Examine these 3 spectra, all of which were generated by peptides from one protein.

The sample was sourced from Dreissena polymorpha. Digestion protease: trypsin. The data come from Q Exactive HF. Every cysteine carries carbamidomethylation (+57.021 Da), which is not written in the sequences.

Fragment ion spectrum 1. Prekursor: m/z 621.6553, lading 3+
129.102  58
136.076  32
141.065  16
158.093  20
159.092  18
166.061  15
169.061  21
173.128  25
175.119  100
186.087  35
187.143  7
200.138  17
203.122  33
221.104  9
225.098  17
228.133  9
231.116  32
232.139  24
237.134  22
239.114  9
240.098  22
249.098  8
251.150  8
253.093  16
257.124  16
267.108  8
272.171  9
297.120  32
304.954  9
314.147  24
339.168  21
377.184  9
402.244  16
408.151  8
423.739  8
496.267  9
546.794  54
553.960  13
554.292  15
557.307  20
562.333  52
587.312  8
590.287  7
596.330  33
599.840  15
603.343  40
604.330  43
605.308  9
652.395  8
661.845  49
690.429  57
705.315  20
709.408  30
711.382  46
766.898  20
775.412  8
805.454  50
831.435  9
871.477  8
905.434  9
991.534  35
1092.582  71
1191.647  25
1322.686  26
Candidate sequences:
1. ANQQVMVTWDKGTTKR [99%]
Labelled peaks:
ion	m/z
a2	158.09
Imm-W	159.09
b2-NH3	169.06
y1	175.12
b2	186.09
QV-CO internal	200.14
VM-CO internal	203.12
QV internal	228.13
VM internal	231.12
QQ internal	257.12
b3-NH3	297.12
b3	314.15
y8 2+	496.27
y9 2+	546.79
y5	562.33
y10 2+	596.33
y11 2+	661.85
y6	690.43
y12 2+	711.38
y13-NH3 2+	766.90
y13 2+	775.41
y7	805.45
y8	991.53
y9	1092.58
y10	1191.65
y11	1322.69

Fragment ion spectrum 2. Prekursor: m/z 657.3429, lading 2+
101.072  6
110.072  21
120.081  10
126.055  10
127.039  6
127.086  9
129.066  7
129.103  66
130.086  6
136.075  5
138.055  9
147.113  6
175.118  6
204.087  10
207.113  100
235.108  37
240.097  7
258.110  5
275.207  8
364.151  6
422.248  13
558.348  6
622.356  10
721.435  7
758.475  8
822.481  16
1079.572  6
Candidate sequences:
1. SFEQTVTVM[+15.9949]KK [99%]
Labelled peaks:
ion	m/z
Imm-Q	101.07
Imm-F	120.08
y1-H2O	129.10
y1-NH3	130.09
y1	147.11
a2	207.11
b2	235.11
EQ-H2O internal	240.10
EQ internal	258.11
y2	275.21
b3	364.15
y3	422.25
y5	622.36
y6	721.44
y7-CH4SO	758.48
y7	822.48
y9	1079.57

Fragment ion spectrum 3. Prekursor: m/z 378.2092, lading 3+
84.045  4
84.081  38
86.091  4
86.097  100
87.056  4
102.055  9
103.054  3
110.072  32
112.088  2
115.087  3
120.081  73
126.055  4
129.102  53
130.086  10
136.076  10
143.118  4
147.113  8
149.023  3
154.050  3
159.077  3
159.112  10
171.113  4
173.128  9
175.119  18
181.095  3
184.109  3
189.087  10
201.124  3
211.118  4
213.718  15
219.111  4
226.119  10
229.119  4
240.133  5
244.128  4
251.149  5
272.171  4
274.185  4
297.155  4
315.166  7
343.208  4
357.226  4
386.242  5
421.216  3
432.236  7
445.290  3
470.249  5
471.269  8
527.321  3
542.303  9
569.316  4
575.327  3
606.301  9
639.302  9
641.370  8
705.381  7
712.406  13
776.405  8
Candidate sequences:
1. IDKAVANM[+15.9949]VR [99%]
Labelled peaks:
ion	m/z
Imm-K-NH3	84.08
Imm-L/I	86.10
Imm-N	87.06
Imm-R-NH3	112.09
y1	175.12
a2	201.12
y3 2+	211.12
b2	229.12
y2	274.19
DKA internal	315.17
y3-CH4SO	357.23
y3	421.22
y4-CH4SO	471.27
b5	527.32
y5-CH4SO	542.30
y5	606.30
y6-CH4SO	641.37
y6	705.38
b7	712.41
y7	776.41

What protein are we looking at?
MIB/HERC2 domain-containing protein (DPMN_077952, A0A9D3YQA5).

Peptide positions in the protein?
SFEQTVTVMKK (176-186), IDKAVANMVR (237-246), ANQQVMVTWDKGTTKR (348-363).

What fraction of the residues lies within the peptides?
37/383 residues (10%).